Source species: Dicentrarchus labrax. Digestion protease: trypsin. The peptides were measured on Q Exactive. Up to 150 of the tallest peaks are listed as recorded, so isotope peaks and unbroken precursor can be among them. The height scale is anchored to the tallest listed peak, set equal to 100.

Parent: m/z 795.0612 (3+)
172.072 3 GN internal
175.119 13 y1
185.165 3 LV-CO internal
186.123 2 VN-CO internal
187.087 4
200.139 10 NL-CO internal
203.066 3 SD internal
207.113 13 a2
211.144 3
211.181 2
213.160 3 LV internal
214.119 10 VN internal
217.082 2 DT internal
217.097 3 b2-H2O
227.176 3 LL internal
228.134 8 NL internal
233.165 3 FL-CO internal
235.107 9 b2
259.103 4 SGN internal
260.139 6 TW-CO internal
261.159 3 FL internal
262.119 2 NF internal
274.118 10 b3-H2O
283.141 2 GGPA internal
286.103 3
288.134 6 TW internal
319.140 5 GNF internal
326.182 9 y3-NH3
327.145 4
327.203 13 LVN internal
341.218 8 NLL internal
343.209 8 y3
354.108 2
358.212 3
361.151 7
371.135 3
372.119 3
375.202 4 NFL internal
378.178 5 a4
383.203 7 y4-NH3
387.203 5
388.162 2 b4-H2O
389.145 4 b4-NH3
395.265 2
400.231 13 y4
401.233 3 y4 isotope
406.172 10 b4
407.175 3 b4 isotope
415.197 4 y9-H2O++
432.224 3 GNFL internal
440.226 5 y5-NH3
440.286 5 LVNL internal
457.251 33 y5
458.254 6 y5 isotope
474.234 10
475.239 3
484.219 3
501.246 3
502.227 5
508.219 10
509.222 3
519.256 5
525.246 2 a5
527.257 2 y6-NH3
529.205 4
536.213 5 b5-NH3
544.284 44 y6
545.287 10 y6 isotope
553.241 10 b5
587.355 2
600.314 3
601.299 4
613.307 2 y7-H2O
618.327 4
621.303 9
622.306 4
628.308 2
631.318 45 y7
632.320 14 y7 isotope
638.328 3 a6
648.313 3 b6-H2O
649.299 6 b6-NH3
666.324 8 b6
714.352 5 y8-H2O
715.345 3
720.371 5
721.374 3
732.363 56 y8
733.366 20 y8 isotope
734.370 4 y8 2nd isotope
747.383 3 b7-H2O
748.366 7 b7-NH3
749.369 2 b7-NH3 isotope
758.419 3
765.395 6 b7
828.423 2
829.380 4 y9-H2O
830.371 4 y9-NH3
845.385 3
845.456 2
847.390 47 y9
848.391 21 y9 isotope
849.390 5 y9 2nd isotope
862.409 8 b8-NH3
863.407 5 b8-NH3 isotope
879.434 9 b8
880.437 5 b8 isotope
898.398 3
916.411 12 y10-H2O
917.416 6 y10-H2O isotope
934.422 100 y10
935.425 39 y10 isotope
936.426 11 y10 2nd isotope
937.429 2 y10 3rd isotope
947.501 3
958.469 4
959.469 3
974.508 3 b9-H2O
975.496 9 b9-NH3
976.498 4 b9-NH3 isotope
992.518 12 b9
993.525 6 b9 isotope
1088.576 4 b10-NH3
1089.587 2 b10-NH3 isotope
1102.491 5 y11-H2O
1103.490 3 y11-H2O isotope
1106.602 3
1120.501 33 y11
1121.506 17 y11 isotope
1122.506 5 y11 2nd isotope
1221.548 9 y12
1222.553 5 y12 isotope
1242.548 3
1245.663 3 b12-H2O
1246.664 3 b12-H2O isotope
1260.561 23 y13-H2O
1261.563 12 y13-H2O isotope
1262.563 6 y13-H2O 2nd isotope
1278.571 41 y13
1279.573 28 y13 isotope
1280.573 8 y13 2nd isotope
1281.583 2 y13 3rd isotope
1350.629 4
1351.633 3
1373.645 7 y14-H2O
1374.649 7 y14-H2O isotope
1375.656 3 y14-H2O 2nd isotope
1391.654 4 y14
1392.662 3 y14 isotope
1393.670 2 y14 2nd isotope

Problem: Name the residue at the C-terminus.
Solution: Arginine [R].

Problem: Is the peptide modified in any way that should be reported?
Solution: No modification to report.

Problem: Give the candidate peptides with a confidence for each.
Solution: FSGNFLVNLLGTWSDTSSGGPAR, 99%

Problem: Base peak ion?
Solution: The peak at m/z 934.422 is y10: the last 10 residues (SDTSSGGPAR), charge 1+.

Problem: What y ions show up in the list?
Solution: y1, y3, y4, y5, y6, y7, y8, y9, y10, y11, y12, y13 and y14.

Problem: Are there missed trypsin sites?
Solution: None.

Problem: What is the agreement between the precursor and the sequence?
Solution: Compared with the calculated m/z (795.0608), the error amounts to +0.6 ppm.